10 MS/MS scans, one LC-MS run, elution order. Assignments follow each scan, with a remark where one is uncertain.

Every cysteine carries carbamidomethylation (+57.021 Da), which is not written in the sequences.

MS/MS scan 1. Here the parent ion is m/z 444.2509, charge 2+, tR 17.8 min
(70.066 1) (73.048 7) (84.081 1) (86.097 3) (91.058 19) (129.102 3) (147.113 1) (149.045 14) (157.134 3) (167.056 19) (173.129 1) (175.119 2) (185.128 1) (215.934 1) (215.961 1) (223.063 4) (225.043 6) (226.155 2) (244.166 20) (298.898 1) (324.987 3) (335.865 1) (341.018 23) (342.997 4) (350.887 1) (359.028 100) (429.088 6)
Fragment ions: none made
ID: unknown

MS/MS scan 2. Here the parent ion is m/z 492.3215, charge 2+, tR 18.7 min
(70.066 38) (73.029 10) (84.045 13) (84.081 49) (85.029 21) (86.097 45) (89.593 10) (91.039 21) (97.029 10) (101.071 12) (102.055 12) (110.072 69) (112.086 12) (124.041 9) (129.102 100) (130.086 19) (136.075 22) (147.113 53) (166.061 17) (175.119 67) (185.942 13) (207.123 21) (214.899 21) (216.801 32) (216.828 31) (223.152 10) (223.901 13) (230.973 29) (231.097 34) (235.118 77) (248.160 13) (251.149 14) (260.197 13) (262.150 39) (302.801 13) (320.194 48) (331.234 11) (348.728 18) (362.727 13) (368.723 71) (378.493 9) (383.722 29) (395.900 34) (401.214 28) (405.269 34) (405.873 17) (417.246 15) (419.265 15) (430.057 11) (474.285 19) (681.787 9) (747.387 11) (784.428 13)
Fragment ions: none made
ID: no reliable match

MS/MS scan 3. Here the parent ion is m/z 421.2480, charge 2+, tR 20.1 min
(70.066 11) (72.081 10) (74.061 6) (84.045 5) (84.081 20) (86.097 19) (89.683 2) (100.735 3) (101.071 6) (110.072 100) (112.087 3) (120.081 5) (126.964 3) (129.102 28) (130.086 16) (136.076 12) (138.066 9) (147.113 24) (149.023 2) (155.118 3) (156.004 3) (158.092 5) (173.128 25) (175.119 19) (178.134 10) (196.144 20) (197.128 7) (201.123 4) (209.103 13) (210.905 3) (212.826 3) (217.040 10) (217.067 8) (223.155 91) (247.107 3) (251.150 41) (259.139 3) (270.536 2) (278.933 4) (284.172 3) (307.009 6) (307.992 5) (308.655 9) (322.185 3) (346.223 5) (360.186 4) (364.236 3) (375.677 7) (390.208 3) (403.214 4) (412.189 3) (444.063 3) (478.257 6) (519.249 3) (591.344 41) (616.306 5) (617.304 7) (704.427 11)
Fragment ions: 175.119 (y1), 478.257 (y4), 591.344 (y5), 704.427 (y6), 251.150 (b2), 364.236 (b3), 158.092 (y1-NH3), 259.139 (y2-NH3), 360.186 (y3-NH3), 346.223 (b3-H2O), 223.155 (a2), 74.061 (imm T), 86.097 (imm L/I), 110.072 (imm H), 112.087 (imm R-NH3)
ID: HIITTTR
Assignment confidence: 60%
Other candidates: n/a

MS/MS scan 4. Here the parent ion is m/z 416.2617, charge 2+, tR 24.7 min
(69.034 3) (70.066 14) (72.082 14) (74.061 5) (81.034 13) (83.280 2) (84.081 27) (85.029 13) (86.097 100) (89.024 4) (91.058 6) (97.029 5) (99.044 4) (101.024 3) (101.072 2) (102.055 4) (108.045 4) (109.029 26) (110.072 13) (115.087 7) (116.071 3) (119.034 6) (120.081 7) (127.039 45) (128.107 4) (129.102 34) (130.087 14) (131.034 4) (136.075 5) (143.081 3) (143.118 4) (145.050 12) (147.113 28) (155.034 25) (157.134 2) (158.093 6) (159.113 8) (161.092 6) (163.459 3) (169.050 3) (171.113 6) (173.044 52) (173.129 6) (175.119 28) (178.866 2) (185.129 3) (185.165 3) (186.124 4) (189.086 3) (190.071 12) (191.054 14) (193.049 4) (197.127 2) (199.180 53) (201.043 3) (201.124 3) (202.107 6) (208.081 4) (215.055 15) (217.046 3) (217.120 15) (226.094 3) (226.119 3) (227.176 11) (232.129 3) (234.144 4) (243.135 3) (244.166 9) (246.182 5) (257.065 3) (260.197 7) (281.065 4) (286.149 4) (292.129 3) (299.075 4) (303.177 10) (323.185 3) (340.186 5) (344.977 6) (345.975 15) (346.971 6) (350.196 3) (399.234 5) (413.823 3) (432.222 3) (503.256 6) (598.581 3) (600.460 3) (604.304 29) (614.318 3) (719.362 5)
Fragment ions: none made
ID: unknown

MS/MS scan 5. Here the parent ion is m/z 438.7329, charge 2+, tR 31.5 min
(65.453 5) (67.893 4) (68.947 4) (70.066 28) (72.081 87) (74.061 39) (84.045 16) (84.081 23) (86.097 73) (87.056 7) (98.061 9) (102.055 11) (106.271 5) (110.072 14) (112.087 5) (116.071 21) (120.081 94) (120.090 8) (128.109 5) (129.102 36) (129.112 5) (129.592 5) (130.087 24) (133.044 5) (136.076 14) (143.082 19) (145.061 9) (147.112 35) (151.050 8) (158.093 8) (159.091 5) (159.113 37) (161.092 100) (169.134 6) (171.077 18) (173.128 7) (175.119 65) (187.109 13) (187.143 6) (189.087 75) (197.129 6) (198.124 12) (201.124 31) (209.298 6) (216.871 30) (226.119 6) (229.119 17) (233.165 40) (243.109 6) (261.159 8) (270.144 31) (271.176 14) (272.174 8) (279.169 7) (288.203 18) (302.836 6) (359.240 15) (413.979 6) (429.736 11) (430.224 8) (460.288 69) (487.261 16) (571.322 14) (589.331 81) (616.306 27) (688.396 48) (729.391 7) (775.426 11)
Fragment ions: 175.119 (y1), 272.174 (y2), 487.261 (y4), 616.306 (y5), 729.391 (y6), 261.159 (b2), 158.093 (y1-NH3), 233.165 (a2), 430.224 (precursor-NH3^2), 70.066 (imm P), 74.061 (imm T), 84.045 (imm E-H2O), 86.097 (imm L/I), 87.056 (imm N), 102.055 (imm E), 112.087 (imm R-NH3), 120.081 (imm F), 129.112 (imm R)
ID: FLETNPR
Assignment confidence: 80%
Other candidates: n/a
Likely co-fragmented peptide: TSVETALR [z=2] - 189.087 (b2), 288.203 (y2), 359.240 (y3), 460.288 (y4), 589.331 (y5), 688.396 (y6), 775.426 (y7)

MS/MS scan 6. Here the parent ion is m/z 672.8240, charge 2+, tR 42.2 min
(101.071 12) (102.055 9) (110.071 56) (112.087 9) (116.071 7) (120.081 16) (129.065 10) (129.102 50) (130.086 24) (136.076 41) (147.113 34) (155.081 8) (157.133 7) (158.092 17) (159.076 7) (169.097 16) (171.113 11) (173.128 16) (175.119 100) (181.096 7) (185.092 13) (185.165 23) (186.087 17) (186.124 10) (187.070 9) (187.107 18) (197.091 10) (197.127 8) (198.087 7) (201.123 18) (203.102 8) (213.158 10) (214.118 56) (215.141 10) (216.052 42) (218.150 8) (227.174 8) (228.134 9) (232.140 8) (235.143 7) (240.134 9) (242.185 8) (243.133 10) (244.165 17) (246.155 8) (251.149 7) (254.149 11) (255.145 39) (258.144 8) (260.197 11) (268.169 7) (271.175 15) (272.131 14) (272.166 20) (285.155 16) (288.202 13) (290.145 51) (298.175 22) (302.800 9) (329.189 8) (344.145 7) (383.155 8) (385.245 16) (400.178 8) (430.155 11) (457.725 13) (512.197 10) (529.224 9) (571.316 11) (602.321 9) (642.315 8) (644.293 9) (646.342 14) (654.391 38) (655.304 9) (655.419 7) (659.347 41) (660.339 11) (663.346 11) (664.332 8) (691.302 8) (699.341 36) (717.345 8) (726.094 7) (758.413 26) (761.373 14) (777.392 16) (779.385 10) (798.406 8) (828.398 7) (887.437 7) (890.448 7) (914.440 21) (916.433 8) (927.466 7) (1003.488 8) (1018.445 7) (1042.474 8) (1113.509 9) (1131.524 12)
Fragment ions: none made
ID: none found

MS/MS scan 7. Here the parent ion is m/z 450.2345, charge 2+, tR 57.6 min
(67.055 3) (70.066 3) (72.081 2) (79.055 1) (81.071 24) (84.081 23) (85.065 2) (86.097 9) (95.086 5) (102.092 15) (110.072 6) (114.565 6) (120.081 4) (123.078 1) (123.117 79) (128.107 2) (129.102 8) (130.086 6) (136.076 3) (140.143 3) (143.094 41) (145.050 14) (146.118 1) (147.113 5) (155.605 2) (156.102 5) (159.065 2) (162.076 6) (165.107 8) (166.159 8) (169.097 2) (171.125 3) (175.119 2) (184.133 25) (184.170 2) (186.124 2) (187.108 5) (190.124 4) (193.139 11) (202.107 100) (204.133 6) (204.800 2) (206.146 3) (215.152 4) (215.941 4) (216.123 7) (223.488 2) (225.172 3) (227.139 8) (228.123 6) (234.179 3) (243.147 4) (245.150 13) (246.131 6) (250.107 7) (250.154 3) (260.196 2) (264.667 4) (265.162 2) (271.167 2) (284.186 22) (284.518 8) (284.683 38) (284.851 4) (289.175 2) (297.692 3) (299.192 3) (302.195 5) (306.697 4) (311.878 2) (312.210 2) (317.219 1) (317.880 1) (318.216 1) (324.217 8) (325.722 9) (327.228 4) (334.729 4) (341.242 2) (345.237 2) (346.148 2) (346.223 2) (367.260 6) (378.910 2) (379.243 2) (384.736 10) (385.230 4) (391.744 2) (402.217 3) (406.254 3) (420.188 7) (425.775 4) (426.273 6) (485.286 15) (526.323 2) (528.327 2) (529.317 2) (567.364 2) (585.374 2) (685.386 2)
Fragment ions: none made
ID: no reliable match

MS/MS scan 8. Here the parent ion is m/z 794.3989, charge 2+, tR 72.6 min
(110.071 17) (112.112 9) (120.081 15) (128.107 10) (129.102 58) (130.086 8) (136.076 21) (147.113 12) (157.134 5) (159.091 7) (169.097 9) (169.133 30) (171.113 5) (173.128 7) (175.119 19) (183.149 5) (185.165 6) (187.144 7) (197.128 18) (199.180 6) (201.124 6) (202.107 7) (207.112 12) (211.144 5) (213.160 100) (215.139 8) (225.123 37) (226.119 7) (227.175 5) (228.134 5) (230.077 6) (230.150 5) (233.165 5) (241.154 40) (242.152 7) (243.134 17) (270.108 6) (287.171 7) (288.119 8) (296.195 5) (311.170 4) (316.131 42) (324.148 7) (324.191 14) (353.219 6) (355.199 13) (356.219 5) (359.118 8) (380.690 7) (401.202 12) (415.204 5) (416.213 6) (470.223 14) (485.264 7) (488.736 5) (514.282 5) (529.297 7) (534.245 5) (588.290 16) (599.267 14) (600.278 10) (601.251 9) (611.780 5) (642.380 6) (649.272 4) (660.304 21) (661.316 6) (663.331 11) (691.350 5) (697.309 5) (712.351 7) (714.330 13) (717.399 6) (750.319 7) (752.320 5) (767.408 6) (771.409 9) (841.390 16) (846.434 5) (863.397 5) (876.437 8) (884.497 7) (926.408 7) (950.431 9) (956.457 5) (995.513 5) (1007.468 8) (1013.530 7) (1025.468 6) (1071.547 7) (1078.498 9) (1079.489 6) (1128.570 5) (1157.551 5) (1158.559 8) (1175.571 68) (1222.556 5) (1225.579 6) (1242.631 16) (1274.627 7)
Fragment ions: none made
ID: no reliable match

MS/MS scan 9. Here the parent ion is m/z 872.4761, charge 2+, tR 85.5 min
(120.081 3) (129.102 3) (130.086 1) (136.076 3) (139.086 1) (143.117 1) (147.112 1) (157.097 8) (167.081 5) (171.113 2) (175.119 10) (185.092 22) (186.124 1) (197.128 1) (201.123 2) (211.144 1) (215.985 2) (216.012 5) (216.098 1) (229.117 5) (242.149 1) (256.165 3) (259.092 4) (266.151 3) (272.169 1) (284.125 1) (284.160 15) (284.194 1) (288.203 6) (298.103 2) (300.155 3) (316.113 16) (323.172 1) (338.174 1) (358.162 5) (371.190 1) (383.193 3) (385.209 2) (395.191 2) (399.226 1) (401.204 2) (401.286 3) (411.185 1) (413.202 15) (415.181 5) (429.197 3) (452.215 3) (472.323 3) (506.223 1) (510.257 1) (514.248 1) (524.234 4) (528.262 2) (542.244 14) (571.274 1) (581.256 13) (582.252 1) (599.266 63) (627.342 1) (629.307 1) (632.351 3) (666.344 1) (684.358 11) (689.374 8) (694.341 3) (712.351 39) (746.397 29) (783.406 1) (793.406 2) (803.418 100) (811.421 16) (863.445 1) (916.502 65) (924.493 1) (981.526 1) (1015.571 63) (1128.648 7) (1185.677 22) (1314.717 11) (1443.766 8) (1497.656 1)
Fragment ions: none made
ID: not identified

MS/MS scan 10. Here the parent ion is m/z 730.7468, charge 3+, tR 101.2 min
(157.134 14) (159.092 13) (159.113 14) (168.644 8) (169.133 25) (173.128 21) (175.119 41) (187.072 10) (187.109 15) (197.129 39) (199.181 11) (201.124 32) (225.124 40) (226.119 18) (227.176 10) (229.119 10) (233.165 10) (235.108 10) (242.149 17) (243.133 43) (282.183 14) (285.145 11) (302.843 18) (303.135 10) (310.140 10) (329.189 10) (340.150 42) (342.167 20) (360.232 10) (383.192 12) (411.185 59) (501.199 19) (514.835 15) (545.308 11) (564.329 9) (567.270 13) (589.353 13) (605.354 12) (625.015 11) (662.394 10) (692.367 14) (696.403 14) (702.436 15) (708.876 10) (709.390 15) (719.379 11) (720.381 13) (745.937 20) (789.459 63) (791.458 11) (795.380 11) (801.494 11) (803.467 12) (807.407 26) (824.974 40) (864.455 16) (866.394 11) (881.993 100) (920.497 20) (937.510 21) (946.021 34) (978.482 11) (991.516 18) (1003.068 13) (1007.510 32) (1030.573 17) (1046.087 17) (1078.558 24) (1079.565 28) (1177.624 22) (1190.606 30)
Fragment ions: 175.119 (y1), 514.835 (y9^2), 745.937 (y13^2), 789.459 (y14^2), 824.974 (y15^2), 881.993 (y16^2), 946.021 (y17^2), 1046.087 (y19^2), 187.109 (b2), 937.510 (y17-NH3^2), 282.183 (b3-H2O), 159.113 (a2)
ID: VSLQNASAIYDLLSITLGRR
Assignment confidence: 90%
Other candidates: n/a
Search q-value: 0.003

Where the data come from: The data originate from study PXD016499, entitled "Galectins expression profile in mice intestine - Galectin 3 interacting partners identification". Organism: Mus musculus. Conditions of this sample: strain: C57BL/6; material: jejunum enterocytes. Digestion protease: trypsin. Precursors were fragmented using HCD.